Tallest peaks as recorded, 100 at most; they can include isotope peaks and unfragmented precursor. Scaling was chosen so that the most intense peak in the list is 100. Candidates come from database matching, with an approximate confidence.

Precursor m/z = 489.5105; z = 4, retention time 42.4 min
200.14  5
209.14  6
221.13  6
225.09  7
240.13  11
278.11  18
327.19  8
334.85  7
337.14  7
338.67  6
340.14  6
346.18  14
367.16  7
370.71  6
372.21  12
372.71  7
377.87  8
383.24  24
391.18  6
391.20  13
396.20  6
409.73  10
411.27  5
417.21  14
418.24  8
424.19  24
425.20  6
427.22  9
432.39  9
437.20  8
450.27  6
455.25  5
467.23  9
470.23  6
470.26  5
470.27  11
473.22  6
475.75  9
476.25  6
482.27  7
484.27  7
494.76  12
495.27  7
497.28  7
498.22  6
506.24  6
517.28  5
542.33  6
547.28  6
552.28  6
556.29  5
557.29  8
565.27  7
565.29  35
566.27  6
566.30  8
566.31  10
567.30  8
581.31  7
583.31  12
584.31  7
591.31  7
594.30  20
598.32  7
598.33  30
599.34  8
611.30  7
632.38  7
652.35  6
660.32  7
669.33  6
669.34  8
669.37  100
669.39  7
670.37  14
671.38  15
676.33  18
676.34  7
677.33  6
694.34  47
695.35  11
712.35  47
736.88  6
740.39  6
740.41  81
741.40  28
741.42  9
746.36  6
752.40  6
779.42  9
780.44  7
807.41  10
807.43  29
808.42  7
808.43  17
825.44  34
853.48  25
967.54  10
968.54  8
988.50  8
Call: EIKPDEIYNLAAQSHVK (near certain, 99%)
Elemental formula: C87H139N23O28
Theoretical neutral mass: 1954.0160 Da
Error: -1.6 ppm
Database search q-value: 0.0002
Organism: Candidatus Lokiarchaeum
Measured neutral mass: 1954.013 Da
Order not fixed by the main ion series: E1-D5, H15-K17
Fragment assignments: 370.71 [y(7)(2+)], 383.24 [y(3)], 391.20 [int. IYN], 418.24 [y(8)-18(2+)], 450.27 [b(4)-18], 470.23 [int. KPDE], 470.27 [y(4)], 475.75 [y(9)-17(2+)], 476.25 [y(9)-17(2+)+i], 484.27 [y(9)(2+)], 494.76 [b(8)(2+)], 557.29 [y(10)-17(2+)], 565.29 [b(5)-18], 566.30 [b(5)-18+i], 581.31 [y(5)-17], 583.31 [b(5)], 584.31 [b(5)+i], 598.33 [y(5)], 599.34 [y(5)+i], 652.35 [y(6)-17], 669.37 [y(6)], 670.37 [y(6)+i], 694.34 [b(6)-18], 695.35 [b(6)-18+i], 712.35 [b(6)], 740.41 [y(7)], 741.40 [y(7)+i], 807.43 [b(7)-18], 808.43 [b(7)-18+i], 825.44 [b(7)], 853.48 [y(8)], 967.54 [y(9)], 968.54 [y(9)+i], 988.50 [b(8)]

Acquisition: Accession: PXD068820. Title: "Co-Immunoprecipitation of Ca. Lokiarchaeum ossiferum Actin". Material from Candidatus Lokiarchaeum ossiferum was analysed. Sample details: material: formaldehyde-crosslinked cell lysate; treatment: IgG beads (control); extract: immunoprecipitation, on-bead digest. Proteolysis was carried out with trypsin. These spectra were measured on timsTOF HT.